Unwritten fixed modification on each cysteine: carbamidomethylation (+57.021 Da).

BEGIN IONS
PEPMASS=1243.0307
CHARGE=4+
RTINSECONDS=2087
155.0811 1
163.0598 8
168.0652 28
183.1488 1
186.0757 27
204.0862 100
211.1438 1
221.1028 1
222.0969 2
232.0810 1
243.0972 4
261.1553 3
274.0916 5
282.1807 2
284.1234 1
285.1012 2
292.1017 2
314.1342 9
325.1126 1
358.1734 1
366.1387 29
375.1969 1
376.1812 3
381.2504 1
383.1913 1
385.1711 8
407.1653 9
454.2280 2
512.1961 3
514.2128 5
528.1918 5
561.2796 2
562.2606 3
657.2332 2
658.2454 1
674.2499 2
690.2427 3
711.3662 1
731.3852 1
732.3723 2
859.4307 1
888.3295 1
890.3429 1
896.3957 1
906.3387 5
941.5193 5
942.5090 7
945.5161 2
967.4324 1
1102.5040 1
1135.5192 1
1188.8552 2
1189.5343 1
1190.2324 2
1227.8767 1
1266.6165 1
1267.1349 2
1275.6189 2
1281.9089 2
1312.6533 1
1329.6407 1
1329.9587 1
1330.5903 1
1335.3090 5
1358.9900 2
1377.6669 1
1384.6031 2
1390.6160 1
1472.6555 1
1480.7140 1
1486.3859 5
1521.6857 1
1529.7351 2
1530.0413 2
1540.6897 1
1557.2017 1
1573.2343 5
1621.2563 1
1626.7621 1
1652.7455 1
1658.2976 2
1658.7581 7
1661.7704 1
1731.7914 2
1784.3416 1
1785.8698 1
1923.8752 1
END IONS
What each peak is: none
Peptide: not identified
Observed mass: 4968.094 Da

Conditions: Proteolytic enzyme: trypsin. Fragmentation was done with HCD.